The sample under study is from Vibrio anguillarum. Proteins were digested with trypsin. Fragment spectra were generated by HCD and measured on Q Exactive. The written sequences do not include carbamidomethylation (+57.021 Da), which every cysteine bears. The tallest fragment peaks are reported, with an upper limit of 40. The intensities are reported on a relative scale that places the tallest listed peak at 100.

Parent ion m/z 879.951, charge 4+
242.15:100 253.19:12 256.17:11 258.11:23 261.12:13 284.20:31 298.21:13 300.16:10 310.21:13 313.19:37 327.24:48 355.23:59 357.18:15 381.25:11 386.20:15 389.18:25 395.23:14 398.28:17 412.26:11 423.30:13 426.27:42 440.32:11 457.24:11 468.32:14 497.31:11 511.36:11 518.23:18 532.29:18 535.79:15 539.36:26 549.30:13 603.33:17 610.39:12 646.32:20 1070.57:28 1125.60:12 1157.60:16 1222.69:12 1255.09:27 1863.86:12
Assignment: AIGILAIAGVEPYQEKPGEEYMSPEQIAHFTK [good]
Modified residues: none; Molecular formula: C160H246N38O49S; Monoisotopic mass: 3515.7647 Da; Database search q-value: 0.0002; Protein: RNA polymerase-binding transcription factor DksA (dksA, A0A191W1M0); Organism: Vibrio anguillarum; Measured neutral mass: 3515.775 Da; Order not shown by the fragments: A1-G3, I7-E11, P12-K16, P17-M22, P24-I27, F30-K32
Marked peaks:
242.15 100 b_3+
253.19 12 none
256.17 11 int. AIA
258.11 23 int. QE
261.12 13 int. PY
284.20 31 int. IGI
298.21 13 int. ILA
300.16 10 none
310.21 13 none
313.19 37 int. QIA
327.24 48 a_4+
355.23 59 b_4+
357.18 15 int. AGVE
381.25 11 none
386.20 15 int. QEK
389.18 25 int. PYQ
395.23 14 y_3+
398.28 17 none
412.26 11 none
423.30 13 none
426.27 42 none
440.32 11 a_5+
457.24 11 none
468.32 14 b_5+
497.31 11 none
511.36 11 a_6+
518.23 18 int. EPYQ
532.29 18 y_4+
535.79 15 y_9++
539.36 26 b_6+
549.30 13 none
603.33 17 y_5+
610.39 12 none
646.32 20 int. PYQEK
1070.57 28 y_9+
1125.60 12 none
1157.60 16 y_10+
1222.69 12 none
1255.09 27 y_21++
1863.86 12 y_16+